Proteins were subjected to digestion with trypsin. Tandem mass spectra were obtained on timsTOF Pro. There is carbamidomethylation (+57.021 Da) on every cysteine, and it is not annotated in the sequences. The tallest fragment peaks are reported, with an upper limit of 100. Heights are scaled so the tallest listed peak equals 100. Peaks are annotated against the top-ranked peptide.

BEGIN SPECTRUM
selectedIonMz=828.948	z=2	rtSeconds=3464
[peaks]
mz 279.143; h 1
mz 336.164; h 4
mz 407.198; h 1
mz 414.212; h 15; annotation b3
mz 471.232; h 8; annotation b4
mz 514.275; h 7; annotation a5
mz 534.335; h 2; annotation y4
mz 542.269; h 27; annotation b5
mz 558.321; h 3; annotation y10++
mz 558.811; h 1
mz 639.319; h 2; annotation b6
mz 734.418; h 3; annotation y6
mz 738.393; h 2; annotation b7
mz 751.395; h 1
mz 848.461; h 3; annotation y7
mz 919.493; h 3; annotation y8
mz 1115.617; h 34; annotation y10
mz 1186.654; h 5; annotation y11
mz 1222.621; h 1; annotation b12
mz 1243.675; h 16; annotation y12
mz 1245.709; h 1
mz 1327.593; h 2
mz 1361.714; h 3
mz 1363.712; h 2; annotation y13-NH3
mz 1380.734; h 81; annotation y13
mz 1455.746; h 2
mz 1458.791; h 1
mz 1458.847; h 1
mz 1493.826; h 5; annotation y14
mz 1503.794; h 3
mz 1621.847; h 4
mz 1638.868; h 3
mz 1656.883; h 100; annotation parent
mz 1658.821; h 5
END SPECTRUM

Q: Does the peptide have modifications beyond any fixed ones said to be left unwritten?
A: No.

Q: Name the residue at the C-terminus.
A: Arginine (R).

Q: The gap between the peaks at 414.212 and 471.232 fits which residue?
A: With a residue mass of 57.021, glycine (G) matches the gap of 57.020.

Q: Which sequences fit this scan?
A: YIHGAPVANAEVFLR (99%)

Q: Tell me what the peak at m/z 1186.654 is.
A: That's y11 at m/z 1186.654, in other words the last 11 residues (APVANAEVFLR), charge 1+.

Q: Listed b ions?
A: b3, b4, b5, b6, b7 and b12.

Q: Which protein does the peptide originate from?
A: Anaphylatoxin-like domain-containing protein (GSONMT00047322001, A0A060XPE1, Oncorhynchus mykiss), residues 254 to 268; it is shared, with other genes numbering 2.